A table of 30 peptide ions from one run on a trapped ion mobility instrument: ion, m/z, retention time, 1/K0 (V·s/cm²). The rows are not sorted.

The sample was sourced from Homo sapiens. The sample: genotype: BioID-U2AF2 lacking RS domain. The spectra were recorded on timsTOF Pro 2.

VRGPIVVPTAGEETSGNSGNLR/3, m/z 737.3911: 54.9 min, 1/K0 0.950
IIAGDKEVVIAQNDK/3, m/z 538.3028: 45.6 min, 1/K0 0.873
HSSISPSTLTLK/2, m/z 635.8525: 47.5 min, 1/K0 0.962
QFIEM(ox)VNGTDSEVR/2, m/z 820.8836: 54.4 min, 1/K0 1.057
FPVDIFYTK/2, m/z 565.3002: 78.5 min, 1/K0 0.905
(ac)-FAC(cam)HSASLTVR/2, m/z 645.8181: 56.6 min, 1/K0 0.993
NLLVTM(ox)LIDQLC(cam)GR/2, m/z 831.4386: 99.5 min, 1/K0 1.100
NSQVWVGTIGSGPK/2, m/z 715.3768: 58.5 min, 1/K0 1.021
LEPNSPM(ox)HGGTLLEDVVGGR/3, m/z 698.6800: 66.6 min, 1/K0 0.911
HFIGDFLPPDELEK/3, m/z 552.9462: 77.0 min, 1/K0 0.930
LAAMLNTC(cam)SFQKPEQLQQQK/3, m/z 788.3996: 61.3 min, 1/K0 0.997
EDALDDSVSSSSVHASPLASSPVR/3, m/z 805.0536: 62.1 min, 1/K0 0.965
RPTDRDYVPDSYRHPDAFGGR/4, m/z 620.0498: 43.2 min, 1/K0 0.921
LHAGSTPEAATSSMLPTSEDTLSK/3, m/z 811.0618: 60.3 min, 1/K0 0.983
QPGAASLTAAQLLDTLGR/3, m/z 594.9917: 87.8 min, 1/K0 0.893
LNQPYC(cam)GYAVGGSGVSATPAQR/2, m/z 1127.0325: 57.3 min, 1/K0 1.228
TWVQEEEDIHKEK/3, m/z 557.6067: 37.9 min, 1/K0 0.867
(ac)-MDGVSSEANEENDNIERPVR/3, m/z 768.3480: 58.8 min, 1/K0 0.998
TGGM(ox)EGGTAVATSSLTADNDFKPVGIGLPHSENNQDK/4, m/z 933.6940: 69.3 min, 1/K0 1.089
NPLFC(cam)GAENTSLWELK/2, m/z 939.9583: 85.3 min, 1/K0 1.154
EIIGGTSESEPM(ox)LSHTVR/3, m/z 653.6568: 52.0 min, 1/K0 0.969
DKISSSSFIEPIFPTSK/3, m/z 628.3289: 76.8 min, 1/K0 0.859
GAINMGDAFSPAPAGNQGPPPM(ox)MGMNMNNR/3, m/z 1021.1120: 76.1 min, 1/K0 1.040
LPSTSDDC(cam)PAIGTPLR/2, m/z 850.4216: 61.1 min, 1/K0 1.091
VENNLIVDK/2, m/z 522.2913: 42.8 min, 1/K0 0.888
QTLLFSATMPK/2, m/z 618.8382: 70.2 min, 1/K0 0.972
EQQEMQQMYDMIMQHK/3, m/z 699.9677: 78.2 min, 1/K0 0.954
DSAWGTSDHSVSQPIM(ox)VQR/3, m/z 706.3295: 55.5 min, 1/K0 0.906
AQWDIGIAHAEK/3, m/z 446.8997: 54.4 min, 1/K0 0.792
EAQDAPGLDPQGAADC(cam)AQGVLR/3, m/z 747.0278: 68.0 min, 1/K0 1.008